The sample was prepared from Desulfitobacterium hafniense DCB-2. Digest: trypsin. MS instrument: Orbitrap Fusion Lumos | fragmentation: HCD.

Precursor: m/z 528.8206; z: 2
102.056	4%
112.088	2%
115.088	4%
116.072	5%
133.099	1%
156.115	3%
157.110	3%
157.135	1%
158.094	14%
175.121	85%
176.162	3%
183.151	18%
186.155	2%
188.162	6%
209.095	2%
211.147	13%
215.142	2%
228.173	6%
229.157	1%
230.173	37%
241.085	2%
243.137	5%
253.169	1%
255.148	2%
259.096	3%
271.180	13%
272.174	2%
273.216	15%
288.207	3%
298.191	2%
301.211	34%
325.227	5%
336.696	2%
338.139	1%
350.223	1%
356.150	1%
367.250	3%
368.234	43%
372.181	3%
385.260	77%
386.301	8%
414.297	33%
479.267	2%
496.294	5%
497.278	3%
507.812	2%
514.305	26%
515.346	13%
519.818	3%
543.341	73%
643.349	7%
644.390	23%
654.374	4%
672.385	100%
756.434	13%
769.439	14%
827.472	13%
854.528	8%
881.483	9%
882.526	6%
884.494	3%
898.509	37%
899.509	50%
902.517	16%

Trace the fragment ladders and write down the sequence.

Precursor m/z 528.8206 at 2+ works out to 1055.627 Da neutral mass.

The y series goes from the C-terminus, and its starting value is water plus a proton (19.018):
y1 175.121: +156.103 = R
y2 288.207: +113.086 = L/I
y3 385.260: +97.053 = P
y4 514.305: +129.045 = E
y5 643.349: +129.044 = E
y6 756.434: +113.085 = L/I
From the final y ion to the full peptide (MH+): 300.20 = A with the terminal +229.16

b ladder, starting at 1.007 for a proton, read from the N-terminus:
b1 301.211: +300.204 = A with the terminal +229.16
b2 414.297: +113.086 = L/I
b3 543.341: +129.044 = E
b4 672.385: +129.044 = E
b5 769.439: +97.054 = P
b6 882.526: +113.087 = L/I
Delta mass, final b ion to full peptide (MH+ minus water): 156.10 = R

The matched sequence, (+229.16)-ALEEPLR, has a theoretical mass of 1055.618 Da. The mass differences alone cannot distinguish L from I.

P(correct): 0.99
Annotation:
102.056: imm(E)
112.088: imm(R-NH3)
157.110: y1-H2O
158.094: y1-NH3
175.121: y1
183.151: int(PL-CO)
211.147: int(PL)
215.142: int(LE-CO)
230.173: intact tag
241.085: int(EE-H2O)
243.137: int(LE)
259.096: int(EE)
271.180: y2-NH3
273.216: a1
288.207: y2
301.211: b1
338.139: int(EEP-H2O)
356.150: int(EEP)
367.250: y3-H2O
368.234: y3-NH3
372.181: int(LEE)
385.260: y3
386.301: a2
414.297: b2
496.294: y4-H2O
497.278: y4-NH3
514.305: y4
515.346: a3
519.818: prec-H2O++
543.341: b3
643.349: y5
644.390: a4
654.374: b4-H2O
672.385: b4
756.434: y6
769.439: b5
854.528: a6
882.526: b6